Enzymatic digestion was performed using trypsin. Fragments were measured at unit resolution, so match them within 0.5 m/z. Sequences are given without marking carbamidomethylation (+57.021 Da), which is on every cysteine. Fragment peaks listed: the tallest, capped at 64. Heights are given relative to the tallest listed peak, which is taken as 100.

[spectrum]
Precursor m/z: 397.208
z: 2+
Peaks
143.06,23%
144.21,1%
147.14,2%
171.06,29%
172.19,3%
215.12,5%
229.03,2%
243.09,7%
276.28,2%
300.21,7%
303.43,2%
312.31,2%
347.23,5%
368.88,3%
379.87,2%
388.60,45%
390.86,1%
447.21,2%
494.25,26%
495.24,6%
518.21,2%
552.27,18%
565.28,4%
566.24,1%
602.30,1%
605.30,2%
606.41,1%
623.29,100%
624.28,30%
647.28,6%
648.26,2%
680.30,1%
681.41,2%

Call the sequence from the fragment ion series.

The neutral mass of the precursor (m/z 397.208, 2+) is 792.401 Da.

y series, read from the C-terminus, beginning at water plus a proton (19.018):
y1 147.14: +128.12 = K/Q
y2 276.28: +129.14 = E
y3 347.23: +70.95 = A
y4 494.25: +147.02 = F
y5 623.29: +129.04 = E
Step from the final y ion to the whole peptide (MH+): 170.12 = a gap that could be A + V, or G + L/I

b series, N-terminal end first, starting from the mass of a proton (1.007):
b2 171.06: +170.05 = a gap that could be A + V, or G + L/I
b3 300.21: +129.15 = E
b4 447.21: +147.00 = F
b5 518.21: +71.00 = A
b6 647.28: +129.07 = E
Step from the final b ion to the whole peptide (MH+ - H2O): 128.12 = K/Q

Result: <170.05>EFAE(K/Q), incomplete where a mass is shown.

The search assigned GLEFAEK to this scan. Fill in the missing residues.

170.05 Da is GL, whose residues add up to 170.106.
Whole peptide: calculated 792.402 Da, measured 792.401.

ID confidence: near certain, 99%
Ions assigned: [(147.14, "y_1 +K"), (276.28, "y_2 +E"), (347.23, "y_3 +A"), (494.25, "y_4 +F"), (623.29, "y_5 +E"), (312.31, "y_5 2+"), (368.88, "y_6 2+ +L"), (171.06, "b_2 +GL"), (300.21, "b_3 +E"), (447.21, "b_4 +F"), (518.21, "b_5 +A"), (647.28, "b_6 +E"), (605.30, "y_5-H2O"), (143.06, "a_2"), (388.60, "precursor-H2O 2+"), (495.24, "y_4 M+1"), (606.41, "y_5-H2O M+1"), (624.28, "y_5 M+1"), (648.26, "b_6 M+1")]